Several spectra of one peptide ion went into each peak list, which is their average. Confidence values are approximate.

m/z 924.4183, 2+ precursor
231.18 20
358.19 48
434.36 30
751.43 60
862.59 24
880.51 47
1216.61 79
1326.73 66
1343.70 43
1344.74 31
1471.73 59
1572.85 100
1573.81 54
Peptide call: FQTGAQYGDETESVTSK
Estimated confidence: high
Backbone bonds with an ion: 6 of 16
Order taken from the database: F1-Q2, G4-A5, Q6-D9, T11-S13, V14-K17
Annotation: 434.36 y4; 751.43 y7; 862.59 y8-H2O; 880.51 y8; 1343.70 y12; 1344.74 y12 iso1; 1471.73 y14; 1572.85 y15; 1573.81 y15 iso1

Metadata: The sample was prepared from Zea mays. The method of fragmentation was HCD. Expect fragment mass errors of up to 0.5 m/z.